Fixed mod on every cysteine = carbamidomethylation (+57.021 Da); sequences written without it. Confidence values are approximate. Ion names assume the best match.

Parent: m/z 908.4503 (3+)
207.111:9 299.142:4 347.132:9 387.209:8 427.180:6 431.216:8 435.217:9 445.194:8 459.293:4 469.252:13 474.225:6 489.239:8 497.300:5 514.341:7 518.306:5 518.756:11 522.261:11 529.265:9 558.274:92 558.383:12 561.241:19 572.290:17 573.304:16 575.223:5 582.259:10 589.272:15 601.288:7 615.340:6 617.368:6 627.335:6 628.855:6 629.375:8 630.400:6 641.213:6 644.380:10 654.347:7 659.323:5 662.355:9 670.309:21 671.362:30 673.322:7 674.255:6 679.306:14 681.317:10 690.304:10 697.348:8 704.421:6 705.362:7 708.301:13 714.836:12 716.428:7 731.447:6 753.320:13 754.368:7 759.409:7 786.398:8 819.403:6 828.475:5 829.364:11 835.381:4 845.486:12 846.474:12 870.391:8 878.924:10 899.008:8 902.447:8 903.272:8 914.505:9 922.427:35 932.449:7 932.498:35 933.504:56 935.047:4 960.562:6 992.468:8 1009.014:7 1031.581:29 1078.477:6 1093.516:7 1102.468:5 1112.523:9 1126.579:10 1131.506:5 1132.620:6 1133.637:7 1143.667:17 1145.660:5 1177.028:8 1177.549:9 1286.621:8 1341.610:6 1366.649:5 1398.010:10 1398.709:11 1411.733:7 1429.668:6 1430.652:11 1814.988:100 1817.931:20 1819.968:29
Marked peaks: y6 = 716.428 | y7 = 845.486 | y8 = 932.498 | y9 = 1031.581 | y10 = 1132.620 | b5 = 561.241 | b6 = 708.301 | b8 = 922.427 | b10 = 1093.516 | y8-H2O = 914.505 | b6-H2O = 690.304 | b11-NH3 = 1177.549 | parent-H2O^3+ = 902.447
Possible sequences:
- FGQNNFTINGTYAYTVSESQQLIK [90%]
Modifications: none | Molecular formula: C122H183N31O40 | Monoisotopic mass: 2722.3239 Da | Share of listed intensity explained: 17% | Bond coverage: 9 of 23 | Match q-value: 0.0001 | Source protein: Iron complex outermembrane recepter protein (SAMN05444388_10372, A0A1M5KGD8) | Location: 532-555 | Precursor neutral mass: 2722.329 Da

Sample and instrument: The biological source of the sample is Flavobacterium johnsoniae. Experimental condition: medium: CYE medium. Proteolytic enzyme: trypsin. Note that the instrument was timsTOF Pro.